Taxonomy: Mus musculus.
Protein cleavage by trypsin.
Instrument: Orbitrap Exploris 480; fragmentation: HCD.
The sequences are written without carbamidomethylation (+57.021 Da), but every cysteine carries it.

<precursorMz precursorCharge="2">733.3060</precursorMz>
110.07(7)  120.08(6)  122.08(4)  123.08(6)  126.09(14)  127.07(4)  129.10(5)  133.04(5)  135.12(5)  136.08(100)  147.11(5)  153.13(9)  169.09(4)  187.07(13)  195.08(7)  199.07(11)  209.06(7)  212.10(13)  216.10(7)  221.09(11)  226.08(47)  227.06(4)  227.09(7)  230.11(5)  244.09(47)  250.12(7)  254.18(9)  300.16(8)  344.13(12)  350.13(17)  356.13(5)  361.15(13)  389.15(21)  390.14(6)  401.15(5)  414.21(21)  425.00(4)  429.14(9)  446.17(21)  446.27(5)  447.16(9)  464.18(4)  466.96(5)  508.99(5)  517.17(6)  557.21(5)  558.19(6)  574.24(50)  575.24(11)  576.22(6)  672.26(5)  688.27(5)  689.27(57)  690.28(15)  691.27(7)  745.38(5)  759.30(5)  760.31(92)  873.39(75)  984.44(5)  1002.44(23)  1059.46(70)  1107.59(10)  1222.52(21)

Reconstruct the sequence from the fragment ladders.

The neutral mass calculated from the precursor m/z 733.3060 and charge 2+ is 1464.597 Da.

y ions: C-terminus first, starting mass water plus a proton (19.018):
y1 153.13: +134.11 = K(+6.02)
y2 254.18: +101.05 = T
y3 414.21: +160.03 = C(+57.02)
y4 574.24: +160.03 = C(+57.02)
y5 689.27: +115.03 = D
y6 760.31: +71.04 = A
y7 873.39: +113.08 = L/I
y8 1002.44: +129.05 = E
y9 1059.46: +57.02 = G
y10 1222.52: +163.06 = Y
From the last y ion up to MH+: 243.08 = perhaps D + Q, or E + N, or G + W (order unknown)

b series, N-terminal end first, starting from the mass of a proton (1.007):
b2 244.09: +243.08 = perhaps D + Q, or E + N, or G + W (order unknown)
b4 464.18: +220.09 = perhaps G + Y (order unknown)

Partial sequence: <243.08>YGELADCCTK[+6.0201]. Leu and Ile weigh the same, so both are written L.

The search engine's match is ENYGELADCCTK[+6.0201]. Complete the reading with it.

- EN: calculated 243.086, observed 243.08
Whole peptide: calculated 1464.596 Da, measured 1464.597.

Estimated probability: 99%
Matched peaks: 133.04 imm(C(cam)), 135.12 y1-H2O, 136.08 imm(Y), 153.13 y1, 187.07 int GE, 216.10 a2, 221.09 int YG, 226.08 b2-H2O, 227.06 b2-NH3, 244.09 b2, 254.18 y2, 300.16 int GEL, 350.13 int YGE, 389.15 b3-H2O, 414.21 y3, 446.17 b4-H2O, 464.18 b4, 574.24 y4, 689.27 y5, 760.31 y6, 873.39 y7, 1002.44 y8, 1059.46 y9, 1222.52 y10